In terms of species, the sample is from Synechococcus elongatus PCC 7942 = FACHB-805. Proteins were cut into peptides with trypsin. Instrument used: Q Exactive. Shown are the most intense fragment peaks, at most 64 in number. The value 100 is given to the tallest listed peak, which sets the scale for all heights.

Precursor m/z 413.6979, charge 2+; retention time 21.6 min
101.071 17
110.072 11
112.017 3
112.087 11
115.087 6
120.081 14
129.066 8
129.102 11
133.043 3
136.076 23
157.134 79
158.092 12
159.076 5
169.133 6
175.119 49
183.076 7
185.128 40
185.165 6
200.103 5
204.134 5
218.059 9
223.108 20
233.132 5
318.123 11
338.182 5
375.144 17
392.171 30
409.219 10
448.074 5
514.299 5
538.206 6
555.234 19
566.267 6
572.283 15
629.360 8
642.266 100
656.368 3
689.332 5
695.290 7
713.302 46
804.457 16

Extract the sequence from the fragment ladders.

The precursor sits at m/z 413.6979 with charge 2+, so the neutral mass is 825.381 Da.

The y ions, taken from the C-terminus, build up from water plus a proton (19.018):
y1 175.119: +156.101 = R
y3 392.171: +217.052 = perhaps C(+57.02) + G (order unknown)
y4 555.234: +163.063 = Y
y5 642.266: +87.032 = S
y6 713.302: +71.036 = A
Subtracting the last y ion from MH+: 113.09 = L/I

Result: LASY{217.052}R, incomplete where a mass is shown. L stands for leucine or isoleucine, which have the same mass.

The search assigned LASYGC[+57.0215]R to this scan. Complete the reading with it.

217.052 Da is GC[+57.0215], whose residues add up to 217.052.
Whole peptide: calculated 825.380 Da, measured 825.381.

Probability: 0.99
Ions assigned: 642.266 -> y5+, 157.134 -> a2+, 175.119 -> y1+, 713.302 -> y6+, 185.128 -> b2+, 392.171 -> y3+, 136.076 -> immonium Y, 555.234 -> y4+, 375.144 -> y3-NH3+, 158.092 -> y1-NH3+, 112.087 -> immonium R-NH3, 318.123 -> y2-NH3+, 218.059 -> internal GC[+57.0215], 695.290 -> y6-H2O+, 538.206 -> y4-NH3+, 159.076 -> internal AS, 133.043 -> immonium C(cam)